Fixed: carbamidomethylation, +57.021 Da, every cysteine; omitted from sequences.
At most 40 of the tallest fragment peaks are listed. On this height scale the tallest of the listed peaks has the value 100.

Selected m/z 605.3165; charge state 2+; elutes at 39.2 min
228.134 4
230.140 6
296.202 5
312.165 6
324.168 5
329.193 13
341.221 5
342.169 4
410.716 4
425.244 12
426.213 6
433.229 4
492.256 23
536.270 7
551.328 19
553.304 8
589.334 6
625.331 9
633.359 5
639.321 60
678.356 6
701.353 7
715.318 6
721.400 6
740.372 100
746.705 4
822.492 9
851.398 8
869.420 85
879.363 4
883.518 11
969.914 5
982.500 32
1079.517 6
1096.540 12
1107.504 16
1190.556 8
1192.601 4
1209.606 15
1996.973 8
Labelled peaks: 740.37 y6+, 869.42 y7+, 639.32 y5+, 982.50 y8+, 492.26 y4+, 329.19 y3+, 1096.54 y9+, 851.40 y7-H2O+, 701.35 b6-NH3+, 1079.52 y9-NH3+, 312.17 y3-NH3+, 341.22 b3+, 228.13 b2+
Peptide: LNIETFYPGR (confident, 99%)
Mass error: -0.4 ppm
Backbone bonds with an ion: 7 of 9
Neutral mass: 1208.618 Da
Order not shown by the fragments: P8-R10

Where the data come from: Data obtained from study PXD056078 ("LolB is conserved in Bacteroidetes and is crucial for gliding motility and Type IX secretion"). In terms of species, the sample is from Flavobacterium johnsoniae. Peptides were produced with trypsin as the protease. Instrument for these spectra: timsTOF Pro.